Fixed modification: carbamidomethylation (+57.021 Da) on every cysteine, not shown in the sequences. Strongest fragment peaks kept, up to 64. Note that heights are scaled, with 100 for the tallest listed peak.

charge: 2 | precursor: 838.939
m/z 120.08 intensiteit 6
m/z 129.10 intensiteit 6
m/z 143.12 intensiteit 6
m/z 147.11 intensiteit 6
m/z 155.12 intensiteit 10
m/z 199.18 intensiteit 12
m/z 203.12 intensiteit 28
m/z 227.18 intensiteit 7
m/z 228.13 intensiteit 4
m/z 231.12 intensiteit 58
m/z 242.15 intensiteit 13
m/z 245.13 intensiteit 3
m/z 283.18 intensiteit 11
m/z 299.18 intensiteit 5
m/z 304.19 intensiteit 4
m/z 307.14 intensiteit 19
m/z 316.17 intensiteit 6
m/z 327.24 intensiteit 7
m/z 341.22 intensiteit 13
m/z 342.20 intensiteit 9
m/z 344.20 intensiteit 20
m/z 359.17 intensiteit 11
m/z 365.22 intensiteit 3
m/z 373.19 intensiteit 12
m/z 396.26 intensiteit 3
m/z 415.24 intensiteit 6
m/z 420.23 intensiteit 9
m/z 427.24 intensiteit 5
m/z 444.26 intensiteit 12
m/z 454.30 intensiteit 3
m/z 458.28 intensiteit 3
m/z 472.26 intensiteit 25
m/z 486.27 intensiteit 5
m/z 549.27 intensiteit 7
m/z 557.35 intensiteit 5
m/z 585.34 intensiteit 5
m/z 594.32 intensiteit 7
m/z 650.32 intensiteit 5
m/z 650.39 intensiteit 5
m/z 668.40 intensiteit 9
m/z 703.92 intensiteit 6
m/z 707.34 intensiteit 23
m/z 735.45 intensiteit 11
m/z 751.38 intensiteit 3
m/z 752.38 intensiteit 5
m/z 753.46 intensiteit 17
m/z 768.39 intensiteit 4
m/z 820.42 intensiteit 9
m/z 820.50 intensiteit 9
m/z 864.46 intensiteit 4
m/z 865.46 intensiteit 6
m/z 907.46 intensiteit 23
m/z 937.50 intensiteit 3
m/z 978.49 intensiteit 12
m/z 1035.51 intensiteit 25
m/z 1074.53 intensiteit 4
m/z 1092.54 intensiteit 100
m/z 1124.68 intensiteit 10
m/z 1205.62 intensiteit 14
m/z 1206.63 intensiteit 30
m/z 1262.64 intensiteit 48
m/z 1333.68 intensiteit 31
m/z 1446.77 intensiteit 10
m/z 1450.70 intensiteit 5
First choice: VMIAGIGGASLGTEICK
Match confidence: 99%
Theoretical neutral mass: 1675.8637 Da; Explained intensity: 68%; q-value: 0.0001; Protein: Slr1616 protein (slr1616, P72894); Taxon: Synechocystis sp.; Observed mass: 1675.863 Da
Identified fragments: 1092.54 [y11], 231.12 [b2], 1262.64 [y13], 1333.68 [y14], 203.12 [a2], 472.26 [b5], 1035.51 [y10], 907.46 [y8], 707.34 [y6], 344.20 [b3], 307.14 [y2], 1205.62 [y12], 242.15 [internal-IAG], 373.19 [internal-MIAG], 978.49 [y9], 444.26 [a5], 1446.77 [y15], 820.42 [y7], 420.23 [y3], 549.27 [y4], 415.24 [b4], 316.17 [internal-MIA], 147.11 [y1], 129.10 [y1-18], 557.35 [a6], 585.34 [b6], 650.32 [y5], 228.13 [internal-GIG], 1074.53 [y11-18], 245.13 [internal-MI]

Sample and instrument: Sample: Synechocystis sp. PCC 6803 substr. GT-I. Recorded for this sample: strain: PCC 6803 substrain GT-I; material: cells; medium: BG-11; setting: turbidostat photobioreactor, artificial day-night light regime, 7% CO2. Proteins were proteolysed with trypsin. Instrument used: Q Exactive HF. Fragmentation used: HCD.